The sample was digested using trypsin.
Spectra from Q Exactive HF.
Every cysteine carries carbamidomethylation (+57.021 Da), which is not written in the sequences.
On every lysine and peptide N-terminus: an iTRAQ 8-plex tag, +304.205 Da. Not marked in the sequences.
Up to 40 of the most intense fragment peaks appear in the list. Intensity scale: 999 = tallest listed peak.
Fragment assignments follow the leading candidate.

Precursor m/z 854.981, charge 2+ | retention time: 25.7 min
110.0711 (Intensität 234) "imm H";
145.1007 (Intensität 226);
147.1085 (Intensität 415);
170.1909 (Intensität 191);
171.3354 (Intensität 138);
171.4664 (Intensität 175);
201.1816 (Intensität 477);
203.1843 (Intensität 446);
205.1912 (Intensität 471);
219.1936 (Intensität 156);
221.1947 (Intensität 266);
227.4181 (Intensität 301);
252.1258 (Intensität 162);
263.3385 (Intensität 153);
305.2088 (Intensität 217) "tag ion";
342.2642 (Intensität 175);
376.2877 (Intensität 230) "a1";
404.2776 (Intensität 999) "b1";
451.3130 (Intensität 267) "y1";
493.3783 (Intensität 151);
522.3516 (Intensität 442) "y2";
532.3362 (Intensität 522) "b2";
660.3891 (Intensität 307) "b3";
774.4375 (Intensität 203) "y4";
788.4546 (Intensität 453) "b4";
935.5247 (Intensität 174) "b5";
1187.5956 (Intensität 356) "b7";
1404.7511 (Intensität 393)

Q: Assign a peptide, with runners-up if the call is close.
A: VQQQFHDAK 0.99

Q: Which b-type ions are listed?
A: b1, b2, b3, b4, b5 and b7.

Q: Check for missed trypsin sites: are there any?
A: None present.

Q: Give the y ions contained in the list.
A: y1, y2 and y4.